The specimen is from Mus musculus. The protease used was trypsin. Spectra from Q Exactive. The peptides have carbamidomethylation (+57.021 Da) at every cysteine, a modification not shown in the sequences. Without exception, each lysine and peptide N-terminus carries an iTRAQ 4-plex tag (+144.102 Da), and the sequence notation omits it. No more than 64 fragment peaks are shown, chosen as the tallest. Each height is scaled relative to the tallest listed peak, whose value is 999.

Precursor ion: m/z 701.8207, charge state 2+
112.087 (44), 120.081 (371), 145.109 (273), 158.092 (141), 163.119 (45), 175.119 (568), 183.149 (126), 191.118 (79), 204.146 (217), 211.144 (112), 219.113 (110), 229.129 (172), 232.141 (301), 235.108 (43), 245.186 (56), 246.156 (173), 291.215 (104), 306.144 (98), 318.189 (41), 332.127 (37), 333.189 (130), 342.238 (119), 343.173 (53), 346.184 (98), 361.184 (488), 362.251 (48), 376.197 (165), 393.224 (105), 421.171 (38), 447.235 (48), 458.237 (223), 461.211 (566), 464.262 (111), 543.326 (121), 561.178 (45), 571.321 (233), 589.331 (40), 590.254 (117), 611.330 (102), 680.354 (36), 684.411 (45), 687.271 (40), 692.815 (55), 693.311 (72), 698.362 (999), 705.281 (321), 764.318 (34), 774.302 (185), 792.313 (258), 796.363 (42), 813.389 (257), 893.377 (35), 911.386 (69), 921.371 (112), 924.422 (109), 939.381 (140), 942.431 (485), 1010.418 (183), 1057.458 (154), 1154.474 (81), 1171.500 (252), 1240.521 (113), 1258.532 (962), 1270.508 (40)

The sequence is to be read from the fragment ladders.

The 2+ precursor at m/z 701.8207 corresponds to a neutral mass of 1401.627 Da.

y series, read from the C-terminus, beginning at water plus a proton (19.018):
y1 175.119: +156.101 = R
y2 246.156: +71.037 = A
y3 393.224: +147.068 = F
y4 464.262: +71.038 = A
y5 611.330: +147.068 = F
y6 698.362: +87.032 = S
y7 813.389: +115.027 = D
y8 942.431: +129.042 = E
y9 1057.458: +115.027 = D
y10 1171.500: +114.042 = N
From: last y ion; to: whole peptide (MH+); difference: 231.13 = S with the terminal +144.10

b-ion ladder, read starting at the N-terminus, from a single proton (1.007):
b1 232.141: +231.134 = S with the terminal +144.10
b2 346.184: +114.043 = N
b3 461.211: +115.027 = D
b4 590.254: +129.043 = E
b5 705.281: +115.027 = D
b6 792.313: +87.032 = S
b7 939.381: +147.068 = F
b8 1010.418: +71.037 = A
Going from the last b ion to the whole peptide (MH+ minus water): 374.21 = residues not identified by this step

Record: peptide SNDEDSFAFAR, matched; mass 1401.628 Da, calculated.

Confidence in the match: 99%
Peak annotations: {"imm(R-NH3)": 112.087, "imm(F)": 120.081, "whole tag": 145.109, "y1-NH3+": 158.092, "y1+": 175.119, "FA-CO internal": 191.118, "a1+": 204.146, "FA internal": 219.113, "y2-NH3+": 229.129, "b1+": 232.141, "SF internal": 235.108, "y2+": 246.156, "SFA internal": 306.144, "a2+": 318.189, "b2+": 346.184, "y3-NH3+": 376.197, "y3+": 393.224, "DSFA internal": 421.171, "y4-NH3+": 447.235, "b3+": 461.211, "y4+": 464.262, "b4+": 590.254, "y5+": 611.330, "y6-H2O+": 680.354, "b5-H2O+": 687.271, "parent-H2O++": 692.815, "parent-NH3++": 693.311, "y6+": 698.362, "b5+": 705.281, "a6+": 764.318, "b6-H2O+": 774.302, "b6+": 792.313, "y7-NH3+": 796.363, "y7+": 813.389, "a7+": 911.386, "b7-H2O+": 921.371, "y8-H2O+": 924.422, "b7+": 939.381, "y8+": 942.431, "b8+": 1010.418, "y9+": 1057.458, "y10-NH3+": 1154.474, "y10+": 1171.500}